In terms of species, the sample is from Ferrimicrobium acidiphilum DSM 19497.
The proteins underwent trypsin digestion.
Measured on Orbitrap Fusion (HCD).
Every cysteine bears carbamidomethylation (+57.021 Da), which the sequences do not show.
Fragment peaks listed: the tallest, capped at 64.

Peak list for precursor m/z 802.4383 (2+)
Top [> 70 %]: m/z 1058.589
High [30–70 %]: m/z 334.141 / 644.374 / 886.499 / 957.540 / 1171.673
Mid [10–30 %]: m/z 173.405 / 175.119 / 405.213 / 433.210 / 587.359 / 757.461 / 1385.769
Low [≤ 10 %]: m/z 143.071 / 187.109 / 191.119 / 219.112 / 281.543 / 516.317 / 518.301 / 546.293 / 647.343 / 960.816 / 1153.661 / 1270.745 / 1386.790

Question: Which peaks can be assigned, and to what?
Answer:
1058.589,y10
1171.673,y11
957.540,y9
334.141,b3
886.499,y8
644.374,y6
757.461,y7
1385.769,y13
405.213,a4
433.210,b4
175.119,y1
587.359,y5
219.112,b2
1153.661,y11-H2O
191.119,a2
1270.745,y12
516.317,y4
518.301,a5
546.293,b5
647.343,b6

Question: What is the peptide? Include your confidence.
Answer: {"AFDVLTAEIGALLDR": "confident, 99%"}